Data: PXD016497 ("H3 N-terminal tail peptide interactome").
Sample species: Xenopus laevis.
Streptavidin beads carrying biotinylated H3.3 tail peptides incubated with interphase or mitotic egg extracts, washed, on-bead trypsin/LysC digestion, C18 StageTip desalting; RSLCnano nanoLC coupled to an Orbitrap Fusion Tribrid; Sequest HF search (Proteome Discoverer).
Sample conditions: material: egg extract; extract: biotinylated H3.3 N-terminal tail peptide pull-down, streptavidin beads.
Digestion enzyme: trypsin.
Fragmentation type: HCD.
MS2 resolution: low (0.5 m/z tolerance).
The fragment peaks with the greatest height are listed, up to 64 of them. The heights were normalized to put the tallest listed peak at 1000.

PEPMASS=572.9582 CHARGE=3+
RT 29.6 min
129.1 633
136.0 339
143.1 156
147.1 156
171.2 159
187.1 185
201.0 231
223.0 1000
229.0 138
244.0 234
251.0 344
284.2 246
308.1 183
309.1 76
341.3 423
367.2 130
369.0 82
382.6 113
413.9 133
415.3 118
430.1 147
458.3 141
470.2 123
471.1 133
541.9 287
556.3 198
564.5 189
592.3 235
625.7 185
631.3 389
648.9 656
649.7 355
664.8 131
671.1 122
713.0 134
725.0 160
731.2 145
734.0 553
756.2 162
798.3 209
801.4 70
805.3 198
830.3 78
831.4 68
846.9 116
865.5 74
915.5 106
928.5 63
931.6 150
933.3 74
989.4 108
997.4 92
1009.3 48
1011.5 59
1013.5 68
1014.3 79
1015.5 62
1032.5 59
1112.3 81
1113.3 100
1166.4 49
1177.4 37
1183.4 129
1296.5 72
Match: SYGILADAKDDVGQHK 98%
Monoisotopic mass: 1715.8479 Da
Share of listed intensity explained: 44%
Cleavages seen: 9 of 15
Residues whose order the peaks leave open: S1-Y2, A8-K9, D10-Q14
Peak annotations:
y1-H2O+: 129.1
immonium Y: 136.0
y1+: 147.1
a2+: 223.0
b2+: 251.0
y2+: 284.2
b3+: 308.1
y11++: 592.3
y12++: 648.9
y14-H2O++: 725.0
y14++: 734.0
y7+: 798.3
y9+: 997.4
y10+: 1112.3
y11-NH3+: 1166.4
y11+: 1183.4
y12+: 1296.5